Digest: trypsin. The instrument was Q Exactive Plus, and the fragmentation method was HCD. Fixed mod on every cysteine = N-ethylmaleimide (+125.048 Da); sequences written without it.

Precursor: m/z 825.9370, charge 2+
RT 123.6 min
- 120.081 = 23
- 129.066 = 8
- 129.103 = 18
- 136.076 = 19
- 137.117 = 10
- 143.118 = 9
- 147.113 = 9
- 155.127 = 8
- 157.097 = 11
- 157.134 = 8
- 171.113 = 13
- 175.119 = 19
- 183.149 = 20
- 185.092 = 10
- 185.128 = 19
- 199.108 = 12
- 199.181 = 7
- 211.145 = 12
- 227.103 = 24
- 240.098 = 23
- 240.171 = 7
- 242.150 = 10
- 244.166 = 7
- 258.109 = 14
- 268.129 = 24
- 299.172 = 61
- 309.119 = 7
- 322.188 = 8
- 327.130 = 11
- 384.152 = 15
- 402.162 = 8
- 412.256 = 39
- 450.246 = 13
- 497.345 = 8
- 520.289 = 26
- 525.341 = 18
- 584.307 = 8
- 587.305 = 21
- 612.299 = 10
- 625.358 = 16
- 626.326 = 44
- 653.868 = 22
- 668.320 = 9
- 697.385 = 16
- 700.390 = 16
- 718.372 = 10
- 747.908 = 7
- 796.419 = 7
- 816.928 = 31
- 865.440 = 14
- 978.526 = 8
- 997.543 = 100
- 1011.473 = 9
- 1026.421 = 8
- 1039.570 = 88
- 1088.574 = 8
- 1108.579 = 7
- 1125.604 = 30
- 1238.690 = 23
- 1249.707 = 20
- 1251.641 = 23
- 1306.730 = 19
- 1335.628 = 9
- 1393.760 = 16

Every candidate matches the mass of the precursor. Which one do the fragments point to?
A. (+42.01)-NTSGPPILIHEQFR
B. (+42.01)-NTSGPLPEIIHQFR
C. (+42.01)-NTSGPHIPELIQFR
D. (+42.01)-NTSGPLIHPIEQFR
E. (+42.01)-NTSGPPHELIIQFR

(B)

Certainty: fairly confident, 85%
Explained peaks:
* 175.12 = y(1)
* 322.19 = y(2)
* 450.25 = y(3)
* 587.31 = y(4)
* 700.39 = y(5)
* 1039.57 = y(8)
* 520.29 = y(8)^2+
* 1249.71 = y(10)
* 625.36 = y(10)^2+
* 1306.73 = y(11)
* 653.87 = y(11)^2+
* 1393.76 = y(12)
* 697.39 = y(12)^2+
* 747.91 = y(13)^2+
* 258.11 = b(2)
* 402.16 = b(4)
* 612.30 = b(6)
* 240.10 = b(2)-H2O
* 327.13 = b(3)-H2O
* 384.15 = b(4)-H2O
* 129.07 = a(1)
* 584.31 = a(6)
* 816.93 = prec-H2O^2+
* 120.08 = imm F